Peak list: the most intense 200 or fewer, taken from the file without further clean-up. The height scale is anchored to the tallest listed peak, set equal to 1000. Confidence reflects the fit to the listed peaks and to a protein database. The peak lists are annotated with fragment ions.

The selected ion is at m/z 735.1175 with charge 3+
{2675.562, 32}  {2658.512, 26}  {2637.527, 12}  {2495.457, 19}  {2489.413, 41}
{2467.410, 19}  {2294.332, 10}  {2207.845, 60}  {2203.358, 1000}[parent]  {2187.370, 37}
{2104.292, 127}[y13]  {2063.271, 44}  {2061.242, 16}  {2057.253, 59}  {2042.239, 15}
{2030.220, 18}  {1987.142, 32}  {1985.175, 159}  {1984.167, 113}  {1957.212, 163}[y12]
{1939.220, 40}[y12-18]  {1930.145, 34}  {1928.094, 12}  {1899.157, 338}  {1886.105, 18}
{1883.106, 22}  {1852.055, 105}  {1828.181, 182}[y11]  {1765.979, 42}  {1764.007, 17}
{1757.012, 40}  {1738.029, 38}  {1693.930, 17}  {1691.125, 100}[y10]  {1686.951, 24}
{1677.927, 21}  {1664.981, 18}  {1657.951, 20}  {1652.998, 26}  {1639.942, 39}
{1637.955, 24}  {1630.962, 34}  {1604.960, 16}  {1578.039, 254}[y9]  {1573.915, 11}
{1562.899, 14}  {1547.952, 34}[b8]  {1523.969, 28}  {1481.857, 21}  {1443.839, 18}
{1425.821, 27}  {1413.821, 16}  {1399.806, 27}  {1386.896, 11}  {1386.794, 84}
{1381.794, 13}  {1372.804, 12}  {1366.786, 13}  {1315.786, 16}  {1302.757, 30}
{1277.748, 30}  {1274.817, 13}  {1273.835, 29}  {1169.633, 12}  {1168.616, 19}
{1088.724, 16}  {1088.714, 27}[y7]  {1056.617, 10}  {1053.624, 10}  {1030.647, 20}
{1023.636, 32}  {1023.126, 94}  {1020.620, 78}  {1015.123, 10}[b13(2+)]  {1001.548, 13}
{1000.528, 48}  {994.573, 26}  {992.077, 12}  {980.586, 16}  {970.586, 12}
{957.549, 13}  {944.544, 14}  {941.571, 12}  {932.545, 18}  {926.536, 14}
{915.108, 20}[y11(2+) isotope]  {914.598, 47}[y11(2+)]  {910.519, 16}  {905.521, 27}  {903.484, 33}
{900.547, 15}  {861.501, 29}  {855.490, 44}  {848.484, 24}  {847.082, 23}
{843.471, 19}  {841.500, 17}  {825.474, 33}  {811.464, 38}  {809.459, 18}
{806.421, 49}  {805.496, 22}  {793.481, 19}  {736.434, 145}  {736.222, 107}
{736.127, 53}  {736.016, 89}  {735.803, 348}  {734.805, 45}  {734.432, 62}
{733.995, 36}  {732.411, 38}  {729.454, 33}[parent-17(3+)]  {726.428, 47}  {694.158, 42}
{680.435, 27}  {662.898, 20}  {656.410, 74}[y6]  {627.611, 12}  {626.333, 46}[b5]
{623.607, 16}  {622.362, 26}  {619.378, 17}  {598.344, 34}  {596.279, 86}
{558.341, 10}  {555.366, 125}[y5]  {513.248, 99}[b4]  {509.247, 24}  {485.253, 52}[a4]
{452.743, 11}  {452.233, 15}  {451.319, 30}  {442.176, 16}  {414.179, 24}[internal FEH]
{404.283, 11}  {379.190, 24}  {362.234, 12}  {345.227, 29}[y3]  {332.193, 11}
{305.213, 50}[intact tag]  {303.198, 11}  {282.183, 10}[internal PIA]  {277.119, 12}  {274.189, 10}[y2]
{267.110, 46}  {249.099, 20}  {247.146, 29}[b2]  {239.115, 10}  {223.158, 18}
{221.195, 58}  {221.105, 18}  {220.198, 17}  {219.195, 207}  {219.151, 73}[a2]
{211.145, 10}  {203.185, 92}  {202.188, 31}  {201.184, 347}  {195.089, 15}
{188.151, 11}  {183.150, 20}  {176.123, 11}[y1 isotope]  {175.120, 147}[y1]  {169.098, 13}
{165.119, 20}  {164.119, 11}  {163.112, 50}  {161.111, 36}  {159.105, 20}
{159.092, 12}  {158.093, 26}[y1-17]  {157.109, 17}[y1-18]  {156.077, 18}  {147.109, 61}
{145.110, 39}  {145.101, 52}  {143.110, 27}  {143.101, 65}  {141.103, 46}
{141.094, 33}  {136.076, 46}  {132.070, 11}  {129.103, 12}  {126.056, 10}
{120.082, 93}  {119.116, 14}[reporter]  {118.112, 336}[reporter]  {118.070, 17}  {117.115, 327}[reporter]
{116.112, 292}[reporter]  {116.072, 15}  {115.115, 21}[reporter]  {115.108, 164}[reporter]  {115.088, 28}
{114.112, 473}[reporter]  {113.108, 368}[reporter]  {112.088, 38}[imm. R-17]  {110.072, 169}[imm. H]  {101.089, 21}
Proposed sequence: VFEHIGK[+304.2054]K[+304.2054]TPIAVR
P(correct): 0.99
Formula: C88[13C]14H171N27[15N]2O24
Calculated monoisotopic mass: 2202.3462 Da
Backbone bonds with an ion: 11 of 13
Order taken from the database: G6-K7, P10-I11

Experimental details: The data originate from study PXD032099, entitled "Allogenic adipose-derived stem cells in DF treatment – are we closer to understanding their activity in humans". The sample analysed here came from Homo sapiens. Conditions of this sample: material: wound scraping; clinical group: neuropathic diabetic foot ulcer. The digesting enzyme was trypsin. The instrument used was Q Exactive. Processing: isotope clusters collapsed and converted to charge 1; other peaks left as measured.